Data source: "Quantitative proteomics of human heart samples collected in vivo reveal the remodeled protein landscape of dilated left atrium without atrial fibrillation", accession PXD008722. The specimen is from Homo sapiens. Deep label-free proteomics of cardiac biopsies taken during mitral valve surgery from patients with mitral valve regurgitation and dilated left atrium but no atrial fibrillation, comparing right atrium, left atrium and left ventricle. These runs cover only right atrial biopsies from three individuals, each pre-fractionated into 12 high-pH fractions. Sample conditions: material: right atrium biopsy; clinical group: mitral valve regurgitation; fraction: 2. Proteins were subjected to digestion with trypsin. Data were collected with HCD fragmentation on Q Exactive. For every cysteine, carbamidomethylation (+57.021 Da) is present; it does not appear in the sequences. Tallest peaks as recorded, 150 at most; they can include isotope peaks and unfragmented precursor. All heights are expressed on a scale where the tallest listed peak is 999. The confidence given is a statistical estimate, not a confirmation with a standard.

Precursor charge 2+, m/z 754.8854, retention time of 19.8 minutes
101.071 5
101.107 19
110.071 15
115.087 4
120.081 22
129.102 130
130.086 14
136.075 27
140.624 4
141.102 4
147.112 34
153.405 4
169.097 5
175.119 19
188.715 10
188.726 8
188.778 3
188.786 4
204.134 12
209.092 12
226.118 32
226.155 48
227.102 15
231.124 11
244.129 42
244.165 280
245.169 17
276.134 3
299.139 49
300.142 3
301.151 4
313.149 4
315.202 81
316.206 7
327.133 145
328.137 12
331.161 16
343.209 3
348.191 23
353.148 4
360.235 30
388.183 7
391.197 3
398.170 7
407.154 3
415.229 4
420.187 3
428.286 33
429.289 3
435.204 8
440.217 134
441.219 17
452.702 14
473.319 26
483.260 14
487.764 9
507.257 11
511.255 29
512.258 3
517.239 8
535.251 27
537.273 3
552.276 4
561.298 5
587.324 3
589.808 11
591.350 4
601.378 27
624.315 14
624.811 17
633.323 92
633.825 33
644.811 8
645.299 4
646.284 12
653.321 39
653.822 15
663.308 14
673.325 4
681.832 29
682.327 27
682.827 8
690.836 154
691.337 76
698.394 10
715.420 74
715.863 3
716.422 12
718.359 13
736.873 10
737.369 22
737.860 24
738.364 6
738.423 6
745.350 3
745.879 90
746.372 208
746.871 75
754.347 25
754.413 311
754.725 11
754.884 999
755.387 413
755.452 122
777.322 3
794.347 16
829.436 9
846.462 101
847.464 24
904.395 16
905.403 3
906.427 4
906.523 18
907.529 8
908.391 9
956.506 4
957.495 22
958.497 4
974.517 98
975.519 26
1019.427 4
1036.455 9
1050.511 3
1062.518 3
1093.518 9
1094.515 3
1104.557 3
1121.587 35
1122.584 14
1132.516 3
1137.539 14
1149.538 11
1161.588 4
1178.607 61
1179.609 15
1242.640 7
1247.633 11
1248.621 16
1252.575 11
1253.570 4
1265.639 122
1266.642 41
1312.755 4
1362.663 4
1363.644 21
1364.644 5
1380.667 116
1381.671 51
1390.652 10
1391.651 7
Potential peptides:
- KDSGFQMNQLRGK (99%)
Modifications: none
Formula: C63H105N21O20S
Mass error: -0.2 ppm
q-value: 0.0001
Protein: Serotransferrin (TF, P02787)
Identified fragments: 101.07: imm. Q, 101.11: a1, 120.08: imm. F, 129.10: y1-H2O, 130.09: y1-NH3, 147.11: y1, 204.13: y2, 226.12: b2-H2O, 227.10: b2-NH3, 244.13: b2, 276.13: int(FQ), 313.15: b3-H2O, 331.16: b3, 343.21: y3-NH3, 360.24: y3, 388.18: b4, 407.15: int(DSGF), 420.19: int(SGFQ), 473.32: y4, 487.76: y8^2+, 507.26: a5, 517.24: b5-H2O, 535.25: b5, 561.30: y9^2+, 589.81: y10^2+, 601.38: y5, 624.32: y11-H2O^2+, 624.81: y11-NH3^2+, 633.32: y11^2+, 633.83: y11^2+ 13C, 644.81: b11-NH3^2+, 645.30: b6-H2O, 646.28: b6-NH3, 653.32: b11^2+, 653.82: b11^2+ 13C, 663.31: b6, 673.33: b12-NH3^2+, 681.83: b12^2+, 690.84: y12^2+, 691.34: y12^2+ 13C, 698.39: y6-NH3, 715.42: y6, 716.42: y6 13C, 745.88: prec-H2O^2+, 746.37: prec-NH3^2+, 746.87: prec-NH3^2+ 13C, 754.88: prec^2+, 755.39: prec^2+ 13C, 777.32: b7-NH3, 794.35: b7, 829.44: y7-NH3, 846.46: y7, 847.46: y7 13C, 908.39: b8, 957.50: y8-NH3, 958.50: y8-NH3 13C, 974.52: y8, 975.52: y8 13C, 1019.43: b9-NH3, 1036.46: b9, 1104.56: y9-NH3, 1121.59: y9, 1122.58: y9 13C, 1132.52: b10-NH3, 1149.54: b10, 1161.59: y10-NH3, 1178.61: y10, 1179.61: y10 13C, 1247.63: y11-H2O, 1248.62: y11-NH3, 1265.64: y11, 1266.64: y11 13C, 1362.66: b12, 1363.64: y12-NH3, 1364.64: y12-NH3 13C, 1380.67: y12, 1381.67: y12 13C